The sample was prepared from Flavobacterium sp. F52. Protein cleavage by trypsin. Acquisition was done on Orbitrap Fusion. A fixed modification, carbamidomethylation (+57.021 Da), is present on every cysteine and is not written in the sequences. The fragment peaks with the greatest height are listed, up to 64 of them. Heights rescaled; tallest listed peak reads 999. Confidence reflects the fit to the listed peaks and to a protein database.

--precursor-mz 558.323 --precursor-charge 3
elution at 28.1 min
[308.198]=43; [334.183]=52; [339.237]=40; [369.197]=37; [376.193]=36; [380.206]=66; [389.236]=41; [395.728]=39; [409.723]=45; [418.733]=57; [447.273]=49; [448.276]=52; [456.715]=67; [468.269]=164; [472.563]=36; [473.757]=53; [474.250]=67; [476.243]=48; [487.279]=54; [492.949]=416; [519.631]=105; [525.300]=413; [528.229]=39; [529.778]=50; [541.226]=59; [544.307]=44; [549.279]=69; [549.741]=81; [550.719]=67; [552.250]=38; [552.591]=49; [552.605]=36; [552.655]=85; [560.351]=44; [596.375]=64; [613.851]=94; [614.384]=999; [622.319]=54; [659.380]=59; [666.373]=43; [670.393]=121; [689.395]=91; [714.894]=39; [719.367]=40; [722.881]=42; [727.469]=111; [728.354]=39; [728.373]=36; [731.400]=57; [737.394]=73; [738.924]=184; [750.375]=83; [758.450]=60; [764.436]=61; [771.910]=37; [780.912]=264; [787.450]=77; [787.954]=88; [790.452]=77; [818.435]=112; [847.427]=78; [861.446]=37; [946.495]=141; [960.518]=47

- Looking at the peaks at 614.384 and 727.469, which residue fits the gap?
  The spacing of 113.085 matches leucine or isoleucine (L/I), whose residue mass is 113.084.

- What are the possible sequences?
  VPHIIEEQIPKIEK
Confidence: 99%

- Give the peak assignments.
  389.236 (y3), 614.384 (y5), 727.469 (y6), 613.851 (y10^2+), 670.393 (y11^2+), 738.924 (y12^2+), 492.949 (y12^3+), 787.450 (y13^2+), 525.300 (y13^3+), 334.183 (b3), 447.273 (b4), 560.351 (b5), 689.395 (b6), 818.435 (b7), 409.723 (b7^2+), 946.495 (b8), 473.757 (b8^2+), 596.375 (y5-H2O), 552.655 (prec-NH3^3+), 339.237 (IPK internal), 719.367 (PHIIEE internal), 787.954 (y13^2+ iso1)